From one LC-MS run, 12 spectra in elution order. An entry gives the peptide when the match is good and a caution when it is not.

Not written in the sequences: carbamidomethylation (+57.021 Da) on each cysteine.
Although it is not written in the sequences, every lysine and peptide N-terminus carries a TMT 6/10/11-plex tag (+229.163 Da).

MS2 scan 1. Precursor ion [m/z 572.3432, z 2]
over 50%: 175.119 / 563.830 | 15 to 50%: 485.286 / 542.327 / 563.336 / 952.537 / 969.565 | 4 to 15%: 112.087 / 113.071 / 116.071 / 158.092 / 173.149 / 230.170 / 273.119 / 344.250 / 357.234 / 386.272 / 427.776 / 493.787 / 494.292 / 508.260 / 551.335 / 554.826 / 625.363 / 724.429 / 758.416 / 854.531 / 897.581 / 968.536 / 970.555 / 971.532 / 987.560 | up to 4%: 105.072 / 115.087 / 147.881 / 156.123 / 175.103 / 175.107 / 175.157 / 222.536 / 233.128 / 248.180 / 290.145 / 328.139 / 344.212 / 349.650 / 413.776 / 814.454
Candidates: no reliable match

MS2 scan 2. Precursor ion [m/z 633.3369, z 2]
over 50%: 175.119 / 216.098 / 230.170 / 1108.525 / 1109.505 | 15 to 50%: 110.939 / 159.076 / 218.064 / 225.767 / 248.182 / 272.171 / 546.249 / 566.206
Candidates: unassigned

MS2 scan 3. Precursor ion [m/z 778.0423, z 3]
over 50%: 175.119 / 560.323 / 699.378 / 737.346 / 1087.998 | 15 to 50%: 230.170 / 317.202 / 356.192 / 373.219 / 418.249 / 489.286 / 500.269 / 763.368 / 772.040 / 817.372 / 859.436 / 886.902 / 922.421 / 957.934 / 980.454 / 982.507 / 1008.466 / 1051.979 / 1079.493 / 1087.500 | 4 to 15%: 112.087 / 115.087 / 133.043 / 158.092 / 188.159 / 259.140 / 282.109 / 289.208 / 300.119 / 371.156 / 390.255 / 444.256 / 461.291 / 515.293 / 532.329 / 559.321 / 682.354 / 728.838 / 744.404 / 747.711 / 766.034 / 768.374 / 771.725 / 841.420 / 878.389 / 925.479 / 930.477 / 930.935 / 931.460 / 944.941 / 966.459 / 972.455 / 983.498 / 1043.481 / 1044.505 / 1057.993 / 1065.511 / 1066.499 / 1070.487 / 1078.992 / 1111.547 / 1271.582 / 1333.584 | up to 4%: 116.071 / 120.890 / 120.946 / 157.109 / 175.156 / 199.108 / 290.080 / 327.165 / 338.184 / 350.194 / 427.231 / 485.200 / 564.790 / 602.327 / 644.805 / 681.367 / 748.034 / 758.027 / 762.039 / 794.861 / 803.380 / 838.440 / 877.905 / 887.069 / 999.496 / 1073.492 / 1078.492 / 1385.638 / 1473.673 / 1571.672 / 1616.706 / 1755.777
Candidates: unknown

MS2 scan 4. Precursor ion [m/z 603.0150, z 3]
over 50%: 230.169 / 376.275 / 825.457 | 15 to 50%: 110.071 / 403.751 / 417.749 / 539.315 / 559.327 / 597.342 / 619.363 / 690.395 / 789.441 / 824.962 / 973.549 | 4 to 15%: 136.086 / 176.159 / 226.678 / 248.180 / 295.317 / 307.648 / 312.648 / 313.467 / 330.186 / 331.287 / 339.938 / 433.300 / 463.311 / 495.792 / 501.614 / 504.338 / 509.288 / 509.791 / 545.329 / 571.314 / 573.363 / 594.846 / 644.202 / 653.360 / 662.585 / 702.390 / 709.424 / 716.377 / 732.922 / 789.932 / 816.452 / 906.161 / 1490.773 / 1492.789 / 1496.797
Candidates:
  CSKPSVANEK, 0.80
Identified fragments: 230.17 cleaved tag | 376.28 y1 | 973.55 y7 | 417.75 b3++ | 690.40 y4 | 597.34 prec-NH3+++ | 559.33 b6++ | 619.36 y3 | 509.79 b5++ | 716.38 b9++ | 709.42 y9++ | 594.85 b7++

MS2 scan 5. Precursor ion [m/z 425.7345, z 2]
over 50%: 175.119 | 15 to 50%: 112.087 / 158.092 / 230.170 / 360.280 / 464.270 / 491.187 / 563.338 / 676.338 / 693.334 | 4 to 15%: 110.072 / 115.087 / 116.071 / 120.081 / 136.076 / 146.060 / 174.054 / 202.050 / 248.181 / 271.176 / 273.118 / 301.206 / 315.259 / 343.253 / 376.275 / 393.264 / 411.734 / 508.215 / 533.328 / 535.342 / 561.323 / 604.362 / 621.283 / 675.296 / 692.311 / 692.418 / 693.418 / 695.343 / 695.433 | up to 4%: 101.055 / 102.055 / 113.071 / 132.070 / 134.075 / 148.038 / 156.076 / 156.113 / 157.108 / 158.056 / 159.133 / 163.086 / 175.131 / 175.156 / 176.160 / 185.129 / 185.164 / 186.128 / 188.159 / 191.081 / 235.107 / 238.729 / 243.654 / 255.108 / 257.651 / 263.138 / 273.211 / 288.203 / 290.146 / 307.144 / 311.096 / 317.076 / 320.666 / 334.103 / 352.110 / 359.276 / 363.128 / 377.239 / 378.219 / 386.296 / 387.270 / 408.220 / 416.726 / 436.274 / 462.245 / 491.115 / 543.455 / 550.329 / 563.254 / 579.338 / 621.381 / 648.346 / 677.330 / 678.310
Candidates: unidentified

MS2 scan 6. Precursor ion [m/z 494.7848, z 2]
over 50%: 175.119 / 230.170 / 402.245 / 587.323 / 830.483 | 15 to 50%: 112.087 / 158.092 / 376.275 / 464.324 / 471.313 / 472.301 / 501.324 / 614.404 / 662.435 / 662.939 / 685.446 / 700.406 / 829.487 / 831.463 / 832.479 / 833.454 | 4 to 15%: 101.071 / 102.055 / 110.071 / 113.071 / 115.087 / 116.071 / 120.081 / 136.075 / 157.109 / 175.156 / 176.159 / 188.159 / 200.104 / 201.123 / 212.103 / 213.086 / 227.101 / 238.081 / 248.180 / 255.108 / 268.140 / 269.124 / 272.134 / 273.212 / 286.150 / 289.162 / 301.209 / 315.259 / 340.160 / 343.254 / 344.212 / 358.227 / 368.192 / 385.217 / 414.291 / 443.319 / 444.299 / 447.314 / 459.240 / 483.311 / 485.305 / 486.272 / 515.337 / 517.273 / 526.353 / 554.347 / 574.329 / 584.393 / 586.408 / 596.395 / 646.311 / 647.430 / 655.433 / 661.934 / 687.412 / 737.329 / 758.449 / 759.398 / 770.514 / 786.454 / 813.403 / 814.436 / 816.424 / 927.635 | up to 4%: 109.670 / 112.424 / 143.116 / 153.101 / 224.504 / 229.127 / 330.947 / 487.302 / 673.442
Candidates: no confident match

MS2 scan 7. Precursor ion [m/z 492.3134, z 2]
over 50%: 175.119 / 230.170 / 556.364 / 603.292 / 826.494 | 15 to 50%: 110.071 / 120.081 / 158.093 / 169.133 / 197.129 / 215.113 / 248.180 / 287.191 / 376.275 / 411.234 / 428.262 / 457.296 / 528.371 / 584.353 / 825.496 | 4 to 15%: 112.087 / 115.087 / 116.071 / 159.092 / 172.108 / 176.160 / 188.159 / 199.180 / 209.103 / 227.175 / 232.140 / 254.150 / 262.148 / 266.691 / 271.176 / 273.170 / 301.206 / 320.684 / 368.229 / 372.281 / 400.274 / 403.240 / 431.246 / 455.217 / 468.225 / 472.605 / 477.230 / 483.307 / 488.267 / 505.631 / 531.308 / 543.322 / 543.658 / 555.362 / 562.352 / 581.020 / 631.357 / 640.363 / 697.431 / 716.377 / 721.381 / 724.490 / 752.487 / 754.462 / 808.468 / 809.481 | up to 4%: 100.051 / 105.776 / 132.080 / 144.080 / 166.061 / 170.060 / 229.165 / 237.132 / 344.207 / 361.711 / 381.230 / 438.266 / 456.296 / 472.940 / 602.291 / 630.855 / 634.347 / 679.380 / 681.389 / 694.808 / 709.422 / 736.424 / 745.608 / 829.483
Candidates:
  GLGVPVGR, 0.75
Identified fragments: 556.36 b4 | 175.12 y1 | 230.17 cleaved tag | 457.30 b3 | 411.23 y4-NH3 | 528.37 a4 | 158.09 y1-NH3 | 287.19 b1 | 428.26 y4 | 584.35 y6 | 215.11 y2-NH3 | 752.49 b6 | 112.09 R-NH3 immonium | 400.27 b2 | 724.49 a6 | 254.15 internal GVP | 697.43 y7 | 372.28 a2 | 232.14 y2 | 483.31 prec-H2O++

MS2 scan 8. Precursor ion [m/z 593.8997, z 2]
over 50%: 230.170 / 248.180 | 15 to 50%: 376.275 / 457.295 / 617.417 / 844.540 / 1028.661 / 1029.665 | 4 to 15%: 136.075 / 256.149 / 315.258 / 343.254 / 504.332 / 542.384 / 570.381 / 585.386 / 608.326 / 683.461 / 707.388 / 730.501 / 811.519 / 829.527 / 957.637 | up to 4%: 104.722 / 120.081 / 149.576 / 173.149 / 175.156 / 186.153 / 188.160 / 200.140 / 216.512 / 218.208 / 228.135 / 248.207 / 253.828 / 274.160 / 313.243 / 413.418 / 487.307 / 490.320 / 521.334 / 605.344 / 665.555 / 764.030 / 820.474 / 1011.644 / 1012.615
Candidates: unidentified

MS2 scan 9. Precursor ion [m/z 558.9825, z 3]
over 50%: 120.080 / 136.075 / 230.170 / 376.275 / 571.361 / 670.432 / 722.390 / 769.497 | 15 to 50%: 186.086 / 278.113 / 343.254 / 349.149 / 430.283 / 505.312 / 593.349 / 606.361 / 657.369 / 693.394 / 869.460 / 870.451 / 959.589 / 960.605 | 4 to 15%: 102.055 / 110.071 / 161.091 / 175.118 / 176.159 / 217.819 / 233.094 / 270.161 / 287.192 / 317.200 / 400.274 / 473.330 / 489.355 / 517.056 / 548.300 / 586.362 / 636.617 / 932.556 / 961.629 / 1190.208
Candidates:
  SIYEFLSTEK, 0.99
Identified fragments: 722.39 b4 | 136.08 Y immonium | 120.08 F immonium | 230.17 cleaved tag | 376.28 y1 | 869.46 b5 | 505.31 y2 | 693.39 y4 | 430.28 b2 | 606.36 y3 | 593.35 b3 | 102.06 E immonium | 317.20 b1

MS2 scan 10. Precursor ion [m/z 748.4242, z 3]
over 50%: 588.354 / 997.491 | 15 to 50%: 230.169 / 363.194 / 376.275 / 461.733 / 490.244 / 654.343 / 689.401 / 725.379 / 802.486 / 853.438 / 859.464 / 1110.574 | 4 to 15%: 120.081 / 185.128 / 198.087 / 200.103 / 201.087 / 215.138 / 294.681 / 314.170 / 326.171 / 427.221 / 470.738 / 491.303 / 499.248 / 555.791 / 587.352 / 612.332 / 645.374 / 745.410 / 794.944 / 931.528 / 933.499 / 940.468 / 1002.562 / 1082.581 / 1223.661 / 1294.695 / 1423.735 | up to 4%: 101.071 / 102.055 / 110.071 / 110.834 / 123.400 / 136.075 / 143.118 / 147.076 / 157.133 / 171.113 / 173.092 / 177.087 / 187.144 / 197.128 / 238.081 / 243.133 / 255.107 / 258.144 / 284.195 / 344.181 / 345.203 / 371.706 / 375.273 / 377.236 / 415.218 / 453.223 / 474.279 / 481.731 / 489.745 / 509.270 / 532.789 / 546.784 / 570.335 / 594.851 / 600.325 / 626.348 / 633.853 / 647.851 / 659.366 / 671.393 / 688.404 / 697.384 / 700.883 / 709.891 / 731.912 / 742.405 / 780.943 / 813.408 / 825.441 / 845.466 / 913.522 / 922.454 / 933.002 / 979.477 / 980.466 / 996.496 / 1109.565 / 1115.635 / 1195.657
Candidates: no peptide assigned

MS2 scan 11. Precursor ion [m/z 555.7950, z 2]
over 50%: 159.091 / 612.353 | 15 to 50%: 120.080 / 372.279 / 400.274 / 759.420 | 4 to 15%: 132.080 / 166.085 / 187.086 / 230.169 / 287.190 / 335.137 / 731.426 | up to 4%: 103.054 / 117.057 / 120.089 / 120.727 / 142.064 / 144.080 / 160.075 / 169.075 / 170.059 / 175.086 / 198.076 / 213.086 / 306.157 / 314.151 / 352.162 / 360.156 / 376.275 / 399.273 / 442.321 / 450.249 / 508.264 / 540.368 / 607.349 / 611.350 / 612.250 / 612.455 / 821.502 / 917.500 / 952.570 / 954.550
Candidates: none found

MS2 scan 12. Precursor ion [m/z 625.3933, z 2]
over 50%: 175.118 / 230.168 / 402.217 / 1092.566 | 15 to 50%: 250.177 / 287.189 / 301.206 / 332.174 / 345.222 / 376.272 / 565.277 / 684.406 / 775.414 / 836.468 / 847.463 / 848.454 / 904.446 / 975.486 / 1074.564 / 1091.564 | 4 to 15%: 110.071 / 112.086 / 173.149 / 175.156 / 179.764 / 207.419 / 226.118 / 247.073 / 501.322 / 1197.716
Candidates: none found

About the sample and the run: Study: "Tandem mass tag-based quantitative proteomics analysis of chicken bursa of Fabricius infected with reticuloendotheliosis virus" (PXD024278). The analysed material came from Gallus gallus. Bursa ground in liquid nitrogen, TCA/acetone precipitation, SDS lysis, trypsin digestion, TMT labelling and pooling, high-pH reversed-phase fractionation into 6 fractions; nanoLC (EASY-nLC 1000) Q Exactive Plus DDA. The sample: strain: specific-pathogen-free chicken; material: bursa of Fabricius; fraction: 5. The protease here was trypsin. Spectra from Q Exactive Plus, fragmentation method HCD.